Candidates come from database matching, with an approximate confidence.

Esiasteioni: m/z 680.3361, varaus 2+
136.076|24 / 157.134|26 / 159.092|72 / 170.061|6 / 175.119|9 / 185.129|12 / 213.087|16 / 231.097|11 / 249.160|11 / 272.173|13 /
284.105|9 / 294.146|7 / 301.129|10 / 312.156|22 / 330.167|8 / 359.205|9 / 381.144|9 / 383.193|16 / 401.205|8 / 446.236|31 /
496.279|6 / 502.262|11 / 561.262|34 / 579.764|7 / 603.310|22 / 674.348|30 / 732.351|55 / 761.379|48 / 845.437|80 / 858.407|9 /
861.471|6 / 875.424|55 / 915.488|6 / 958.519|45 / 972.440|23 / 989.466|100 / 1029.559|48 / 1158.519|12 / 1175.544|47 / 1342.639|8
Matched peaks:
175.119	y1 +R
272.173	y2 +P
359.205	y3 +S
446.236	y4 +S
561.262	y5 +D
674.348	y6 +I
761.379	y7 +S
875.424	y8 +N
989.466	y9 +N
1175.544	y10 +W
185.129	b2 +AL
972.440	y9-17
1158.519	y10-17
579.764	y10-17^2
157.134	a2
301.129	internal-WN
159.092	imm. W
Putative peptide: ALWNNSIDSSPR
Confidence in the match: 0.99
Close rivals: none in contention
Molecular formula: C58H90N18O20
Calculated monoisotopic mass: 1358.6579 Da
Error: -0.2 ppm
Share of listed intensity explained: 55%
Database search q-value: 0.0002
Taxon: Trichoplusia ni
Order taken from the database: A1-L2

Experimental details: The study's record names Spodoptera frugiperda and Trichoplusia ni. Conditions of this sample: strain: High Five; material: cells; extract: tryptic peptides, high pH reversed-phase prefractionated; method: MaxQuant Andromeda peak list, HCD FTMS. Protein digestion was performed with trypsin. These are deconvoluted peaks, so an ion of higher charge, the precursor included, can appear at its 1+ m/z.